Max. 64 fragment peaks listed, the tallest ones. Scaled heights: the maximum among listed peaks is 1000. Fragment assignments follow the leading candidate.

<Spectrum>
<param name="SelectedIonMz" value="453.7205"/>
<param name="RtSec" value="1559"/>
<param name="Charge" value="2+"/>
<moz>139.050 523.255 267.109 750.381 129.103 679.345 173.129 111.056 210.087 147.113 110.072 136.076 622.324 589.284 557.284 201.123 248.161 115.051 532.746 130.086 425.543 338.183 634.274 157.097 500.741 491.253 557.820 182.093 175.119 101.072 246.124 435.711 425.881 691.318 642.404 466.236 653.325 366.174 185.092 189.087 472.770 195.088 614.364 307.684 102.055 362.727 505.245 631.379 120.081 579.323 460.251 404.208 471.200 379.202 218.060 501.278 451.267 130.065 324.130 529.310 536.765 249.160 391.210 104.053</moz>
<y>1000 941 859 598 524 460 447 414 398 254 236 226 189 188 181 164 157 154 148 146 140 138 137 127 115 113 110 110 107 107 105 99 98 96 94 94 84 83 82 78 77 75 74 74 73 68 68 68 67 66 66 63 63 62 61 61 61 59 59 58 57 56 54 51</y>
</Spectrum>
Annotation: 147.113 y1, 248.161 y2, 379.202 y3, 466.236 y4, 523.255 y5, 622.324 y6, 679.345 y7, 750.381 y8, 404.208 y9 2+, 129.103 y1-H2O, 130.086 y1-NH3, 505.245 y5-H2O, 139.050 b2-H2O, 210.087 b3-H2O, 267.109 b4-H2O, 366.174 b5-H2O, 157.097 internal GV, 104.053 M immonium
Putative peptide: (+42.01)-GGAGVGSMTK - 99%
Modified residues: acetylation on the N-terminus | Elemental formula: C36H63N11O14S | Bonds covered: 9 of 9

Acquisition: The sample analysed here came from Homo sapiens. Digestion enzyme: trypsin. Spectra were acquired by HCD fragmentation.